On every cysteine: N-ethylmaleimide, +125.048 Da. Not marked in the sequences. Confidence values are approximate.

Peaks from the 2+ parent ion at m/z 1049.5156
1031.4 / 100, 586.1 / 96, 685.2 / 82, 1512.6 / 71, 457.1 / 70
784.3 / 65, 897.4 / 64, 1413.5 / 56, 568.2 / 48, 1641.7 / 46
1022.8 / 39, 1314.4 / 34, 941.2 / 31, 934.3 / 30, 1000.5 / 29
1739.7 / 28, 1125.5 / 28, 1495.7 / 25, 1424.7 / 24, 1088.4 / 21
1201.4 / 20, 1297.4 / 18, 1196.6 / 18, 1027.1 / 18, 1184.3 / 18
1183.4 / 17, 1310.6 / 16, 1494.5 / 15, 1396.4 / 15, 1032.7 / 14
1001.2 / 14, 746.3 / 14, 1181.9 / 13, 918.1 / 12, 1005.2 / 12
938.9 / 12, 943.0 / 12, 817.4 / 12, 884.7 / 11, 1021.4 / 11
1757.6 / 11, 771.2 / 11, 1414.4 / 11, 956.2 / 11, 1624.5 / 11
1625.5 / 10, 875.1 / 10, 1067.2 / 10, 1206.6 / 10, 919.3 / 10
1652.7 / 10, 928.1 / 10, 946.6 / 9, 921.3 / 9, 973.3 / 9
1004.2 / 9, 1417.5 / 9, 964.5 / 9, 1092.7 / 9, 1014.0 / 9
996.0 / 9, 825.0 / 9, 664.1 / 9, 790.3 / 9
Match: VMQSCNNADILVVEPNVK (confident, 99%)
Modifications: only the fixed ones | Chemical formula: C89H148N24O30S2 | Intensity explained: 63%
Ions assigned: 457.1: y4, 586.1: y5, 685.2: y6, 784.3: y7, 897.4: y8, 1125.5: y10, 1196.6: y11, 1310.6: y12, 1424.7: y13, 1652.7: y14, 1739.7: y15, 934.3: y16²⁺, 973.3: b8, 1088.4: b9, 1201.4: b10, 1314.4: b11, 1413.5: b12, 1512.6: b13, 1641.7: b14, 568.2: y5-H2O, 771.2: b6-NH3, 956.2: b8-NH3, 1183.4: b10-H2O, 1184.3: b10-NH3, 1297.4: b11-NH3, 1396.4: b12-NH3, 1624.5: b14-NH3, 1414.4: b12 13C, 1625.5: b14-NH3 13C

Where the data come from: The protease here was trypsin. Fragmentation: CID; instrument: Orbitrap Fusion Lumos. Low-resolution MS/MS; allow 0.5 m/z on fragment masses.